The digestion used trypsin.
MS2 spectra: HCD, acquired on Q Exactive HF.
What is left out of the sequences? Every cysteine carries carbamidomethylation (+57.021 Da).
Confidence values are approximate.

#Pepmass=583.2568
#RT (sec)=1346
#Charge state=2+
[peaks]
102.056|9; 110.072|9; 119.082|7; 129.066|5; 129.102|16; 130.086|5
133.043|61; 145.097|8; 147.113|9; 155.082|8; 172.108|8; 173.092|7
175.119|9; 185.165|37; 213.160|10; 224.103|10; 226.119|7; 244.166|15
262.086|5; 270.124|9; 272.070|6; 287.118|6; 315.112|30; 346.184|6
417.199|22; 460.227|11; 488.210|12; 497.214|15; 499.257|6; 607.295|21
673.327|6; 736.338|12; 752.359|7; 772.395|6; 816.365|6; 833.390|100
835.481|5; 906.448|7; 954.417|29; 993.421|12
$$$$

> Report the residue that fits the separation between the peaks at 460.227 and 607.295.
Observed difference: 147.068. Matching residue: phenylalanine (F). Residue mass: 147.068.

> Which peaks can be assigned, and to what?
| m/z | ion |
|---|---|
| 175.119 | y1 +R |
| 346.184 | y3 +GN |
| 460.227 | y4 +N |
| 607.295 | y5 +F |
| 736.338 | y6 +E |
| 833.390 | y7 +P |
| 417.199 | y7++ |
| 993.421 | y8 +C |
| 497.214 | y8++ |
| 173.092 | b2 +AT |
| 816.365 | y7-NH3 |
| 488.210 | y8-H2O++ |
| 155.082 | b2-H2O |
| 315.112 | b3-H2O |
| 145.097 | a2 |
| 262.086 | internal TC |
| 102.056 | immonium E |
| 133.043 | immonium C(cam) |

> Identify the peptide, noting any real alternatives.
1. ATCPEFNGNR - 0.99

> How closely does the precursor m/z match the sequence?
Theoretical m/z 583.2564; mass error +0.7 ppm.